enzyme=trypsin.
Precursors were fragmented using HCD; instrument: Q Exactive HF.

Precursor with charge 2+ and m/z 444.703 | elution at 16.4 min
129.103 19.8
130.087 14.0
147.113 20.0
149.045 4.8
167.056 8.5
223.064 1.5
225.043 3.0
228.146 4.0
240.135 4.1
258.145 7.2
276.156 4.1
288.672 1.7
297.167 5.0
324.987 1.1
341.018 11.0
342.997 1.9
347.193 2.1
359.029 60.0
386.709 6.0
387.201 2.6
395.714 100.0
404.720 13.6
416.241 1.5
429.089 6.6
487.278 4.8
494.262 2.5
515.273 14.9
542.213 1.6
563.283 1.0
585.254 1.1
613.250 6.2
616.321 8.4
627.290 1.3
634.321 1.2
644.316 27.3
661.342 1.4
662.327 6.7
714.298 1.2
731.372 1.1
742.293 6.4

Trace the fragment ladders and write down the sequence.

Precursor neutral mass is 887.391 Da (m/z 444.703, charge state 2+).

Beginning at water plus a proton (19.018), read the y ions from the C-terminus:
y1 147.113: +128.095 = K
y2 276.156: +129.043 = E
y3 347.193: +71.037 = A
y4 494.262: +147.069 = F
What remains between the final y ion and the whole peptide (MH+)? 394.14 = an unassigned stretch

Beginning at a proton (1.007), read the b ions from the N-terminus:
b2 228.146: +227.139 = a gap that could be A + R, or L/I + N, or Q + V
b? 542.213: +314.067 = an unassigned stretch
b? 613.250: +71.037 = A
b? 742.293: +129.043 = E
End of the b ladder to MH+ - H2O: 128.10 = K

Between the cleavages of b 228.146 and y 494.262, by the precursor mass: 167.00 = S(+79.97)

Together the steps give {227.139}S[Phospho]FAEK, with each open stretch written as its mass.

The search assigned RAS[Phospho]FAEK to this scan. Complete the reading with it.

RA accounts for the 227.139 gap (calc. 227.138).
Its calculated mass is 887.390 Da, and the precursor gives 887.391.

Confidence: 99%
Marked peaks: 147.113: y1, 276.156: y2, 347.193: y3, 494.262: y4, 228.146: b2, 542.213: b4, 613.250: b5, 742.293: b6, 129.103: y1-H2O, 130.087: y1-NH3, 258.145: y2-H2O, 563.283: y5-H3PO4, 634.321: y6-H3PO4, 297.167: b3-H3PO4, 515.273: b5-H3PO4, 644.316: b6-H3PO4, 585.254: a5, 714.298: a6, 395.714: precursor-H3PO4^2